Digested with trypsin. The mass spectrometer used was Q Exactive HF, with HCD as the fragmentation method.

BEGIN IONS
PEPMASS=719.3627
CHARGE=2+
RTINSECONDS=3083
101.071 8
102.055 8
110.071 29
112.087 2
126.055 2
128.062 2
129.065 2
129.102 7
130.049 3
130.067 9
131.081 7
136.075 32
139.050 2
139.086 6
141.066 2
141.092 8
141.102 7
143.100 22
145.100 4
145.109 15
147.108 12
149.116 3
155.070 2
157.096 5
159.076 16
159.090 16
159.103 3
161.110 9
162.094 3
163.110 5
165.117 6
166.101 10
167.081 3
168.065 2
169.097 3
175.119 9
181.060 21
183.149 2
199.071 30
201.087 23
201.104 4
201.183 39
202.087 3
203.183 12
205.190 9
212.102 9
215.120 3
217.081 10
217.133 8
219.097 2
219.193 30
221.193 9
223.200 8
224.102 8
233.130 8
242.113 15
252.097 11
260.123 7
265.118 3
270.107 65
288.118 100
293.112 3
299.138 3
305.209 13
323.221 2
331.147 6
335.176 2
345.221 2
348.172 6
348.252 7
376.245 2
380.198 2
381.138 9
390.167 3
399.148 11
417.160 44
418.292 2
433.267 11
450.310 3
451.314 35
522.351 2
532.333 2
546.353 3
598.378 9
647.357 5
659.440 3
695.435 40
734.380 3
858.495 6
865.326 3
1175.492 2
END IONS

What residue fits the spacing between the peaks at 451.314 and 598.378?
The separation is 147.064, consistent with phenylalanine (F) at residue mass 147.068.

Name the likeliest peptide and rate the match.
(+42.01)-SSAEYYPFK(+304.21)
Confidence: high, 99%

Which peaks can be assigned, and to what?
y(1) 451.314, y(2) 598.378, y(3) 695.435, y(4) 858.495, b(1) 130.049, b(2) 217.081, b(3) 288.118, b(4) 417.160, b(2)-H2O 199.071, b(3)-H2O 270.107, b(4)-H2O 399.148, a(1) 102.055, a(3) 260.123, internal SA-CO 131.081, internal SA-H2O 141.066, internal SA 159.076, internal AE 201.087, internal EY-CO 265.118, internal EY 293.112, immonium Y 136.075, cleaved tag 305.209

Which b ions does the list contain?
b1, b2, b3 and b4.

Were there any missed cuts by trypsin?
It has none.

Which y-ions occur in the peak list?
y1, y2, y3 and y4.

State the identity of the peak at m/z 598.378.
That's y(2) at m/z 598.378, in other words the last 2 residues (FK), charge 1+.